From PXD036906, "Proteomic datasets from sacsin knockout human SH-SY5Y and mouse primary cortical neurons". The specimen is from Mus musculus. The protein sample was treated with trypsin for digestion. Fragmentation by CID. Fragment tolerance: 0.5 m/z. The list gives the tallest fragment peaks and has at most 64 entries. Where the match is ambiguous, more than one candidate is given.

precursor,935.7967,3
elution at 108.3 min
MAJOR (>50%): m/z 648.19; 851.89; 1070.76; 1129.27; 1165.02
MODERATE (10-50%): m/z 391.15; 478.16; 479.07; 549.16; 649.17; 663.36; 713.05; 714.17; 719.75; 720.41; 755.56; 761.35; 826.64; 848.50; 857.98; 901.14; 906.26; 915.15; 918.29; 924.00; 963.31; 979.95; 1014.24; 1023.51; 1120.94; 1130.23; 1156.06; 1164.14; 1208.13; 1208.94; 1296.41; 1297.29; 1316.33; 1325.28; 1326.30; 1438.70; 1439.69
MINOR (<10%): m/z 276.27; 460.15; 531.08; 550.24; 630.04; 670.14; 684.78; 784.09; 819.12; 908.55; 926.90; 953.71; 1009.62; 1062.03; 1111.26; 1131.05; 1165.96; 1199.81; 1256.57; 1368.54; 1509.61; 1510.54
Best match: FSPYAFNGGTVLAIAGEDFSIVASDTR
How sure: 99%
Error: +0.9 ppm | Explained intensity: 63% | Cleavages seen: 15 of 26 | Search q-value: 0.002 | Measured neutral mass: 2804.368 Da | Order not shown by the fragments: F1-Y4, F6-A13, E17-D18
What each peak is:
  276.27 y2
  391.15 y3
  478.16 y4
  549.16 y5
  648.19 y6
  761.35 y7
  1296.41 y12
  684.78 y13(2+)
  1120.94 y22(2+)
  1156.06 y23(2+)
  663.36 b13(2+)
  1438.70 b14
  719.75 b14(2+)
  1509.61 b15
  755.56 b15(2+)
  784.09 b16(2+)
  906.26 b18(2+)
  979.95 b19(2+)
  1129.27 b22(2+)
  1165.02 b23(2+)
  1208.13 b24(2+)
  1316.33 b26(2+)
  460.15 y4-H2O
  531.08 y5-H2O
  1070.76 b21-H2O(2+)
  1256.57 b25-H2O(2+)
  848.50 y8 or b17(2+)
  479.07 y4+i
  550.24 y5+i
  649.17 y6+i
  1297.29 y12+i
  1439.69 b14+i
  1510.54 b15+i